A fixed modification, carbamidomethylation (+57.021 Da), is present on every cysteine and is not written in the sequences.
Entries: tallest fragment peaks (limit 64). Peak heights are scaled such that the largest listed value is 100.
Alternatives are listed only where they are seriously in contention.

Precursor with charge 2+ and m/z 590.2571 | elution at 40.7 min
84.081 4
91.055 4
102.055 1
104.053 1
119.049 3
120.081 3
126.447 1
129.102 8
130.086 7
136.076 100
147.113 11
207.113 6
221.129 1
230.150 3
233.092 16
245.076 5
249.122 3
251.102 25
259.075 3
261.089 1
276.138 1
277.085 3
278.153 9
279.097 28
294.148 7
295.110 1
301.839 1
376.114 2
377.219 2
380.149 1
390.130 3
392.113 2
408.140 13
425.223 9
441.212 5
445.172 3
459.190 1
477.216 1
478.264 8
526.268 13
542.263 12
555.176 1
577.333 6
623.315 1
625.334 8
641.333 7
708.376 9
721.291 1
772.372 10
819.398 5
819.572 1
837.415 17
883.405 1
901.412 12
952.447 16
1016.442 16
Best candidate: YDEMVTFM[+15.9949]K
Confidence: fair, 80%
Next best: YDEM[+15.9949]VTFMK (speculative, 15%)
The peaks do not settle the modification site.
Protein: 14-3-3 domain-containing protein (SMACR_04577, A0A8S9A2I6)
Position in protein: 21-29
Taxon: Sordaria macrospora
Measured neutral mass: 1178.500 Da
Fragment ions, assuming the first: 147.113 y1 | 294.148 y2 | 441.212 y3 | 542.263 y4 | 641.333 y5 | 772.372 y6 | 901.412 y7 | 1016.442 y8 | 279.097 b2 | 408.140 b3 | 129.102 y1-H2O | 130.086 y1-NH3 | 230.150 y2-CH4SO | 276.138 y2-H2O | 377.219 y3-CH4SO | 478.264 y4-CH4SO | 577.333 y5-CH4SO | 623.315 y5-H2O | 708.376 y6-CH4SO | 837.415 y7-CH4SO | 883.405 y7-H2O | 952.447 y8-CH4SO | 261.089 b2-H2O | 390.130 b3-H2O | 721.291 b6-H2O | 251.102 a2 | 380.149 a3 | 221.129 internal TF-CO | 245.076 internal DE | 249.122 internal TF | 295.110 internal FM[+15.9949] | 376.114 internal DEM | 84.081 immonium K-NH3 | 102.055 immonium E | 104.053 immonium M | 120.081 immonium F | 136.076 immonium Y

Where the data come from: Sampled organism(s): Sordaria macrospora. Sample details: strain: R19027 (wild type); genotype: wild type; genome: PRJNA391581; material: mycelium; time: 7 days; medium: BMM liquid medium; method: trypsin digestion, pH 8. Proteolytic enzyme: trypsin.